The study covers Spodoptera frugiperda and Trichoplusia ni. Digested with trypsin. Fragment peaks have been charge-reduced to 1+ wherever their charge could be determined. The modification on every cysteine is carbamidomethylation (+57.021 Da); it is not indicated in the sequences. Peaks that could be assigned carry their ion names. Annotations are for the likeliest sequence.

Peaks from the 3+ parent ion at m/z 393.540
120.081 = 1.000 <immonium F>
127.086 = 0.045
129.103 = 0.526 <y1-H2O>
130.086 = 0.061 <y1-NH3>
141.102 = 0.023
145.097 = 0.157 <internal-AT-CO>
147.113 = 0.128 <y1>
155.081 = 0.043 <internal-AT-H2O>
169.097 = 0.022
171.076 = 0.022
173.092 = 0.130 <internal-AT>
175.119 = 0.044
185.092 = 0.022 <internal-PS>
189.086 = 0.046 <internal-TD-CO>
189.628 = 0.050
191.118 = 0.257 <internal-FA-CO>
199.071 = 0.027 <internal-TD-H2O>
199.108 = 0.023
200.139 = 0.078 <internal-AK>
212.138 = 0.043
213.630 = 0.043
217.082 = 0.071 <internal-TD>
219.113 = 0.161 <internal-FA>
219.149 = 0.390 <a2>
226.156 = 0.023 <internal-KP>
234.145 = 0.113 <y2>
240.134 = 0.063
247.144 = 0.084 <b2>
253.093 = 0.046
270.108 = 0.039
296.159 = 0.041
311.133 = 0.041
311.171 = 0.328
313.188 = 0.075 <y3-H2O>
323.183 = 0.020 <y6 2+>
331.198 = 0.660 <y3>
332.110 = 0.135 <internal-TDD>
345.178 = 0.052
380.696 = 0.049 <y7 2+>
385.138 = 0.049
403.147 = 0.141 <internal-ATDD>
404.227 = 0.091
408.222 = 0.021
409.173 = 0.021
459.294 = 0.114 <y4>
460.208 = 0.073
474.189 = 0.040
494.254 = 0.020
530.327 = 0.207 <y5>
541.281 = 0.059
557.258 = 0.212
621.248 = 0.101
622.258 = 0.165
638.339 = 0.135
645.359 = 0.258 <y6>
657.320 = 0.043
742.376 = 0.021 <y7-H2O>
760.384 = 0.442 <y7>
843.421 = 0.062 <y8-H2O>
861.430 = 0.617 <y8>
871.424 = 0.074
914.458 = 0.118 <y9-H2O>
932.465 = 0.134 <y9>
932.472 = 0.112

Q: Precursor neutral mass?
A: 1177.598 Da [(m/z − 1.00728) × 3].

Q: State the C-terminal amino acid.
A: Lysine (K)

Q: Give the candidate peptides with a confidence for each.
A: VFATDDAKPSK
Match confidence: near certain, 99%

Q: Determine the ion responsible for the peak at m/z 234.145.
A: The identity of the m/z 234.145 peak is y2: the last 2 residues (SK), charge 1+.

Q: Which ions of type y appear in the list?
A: y1, y2, y3, y4, y5, y6, y7, y8 and y9.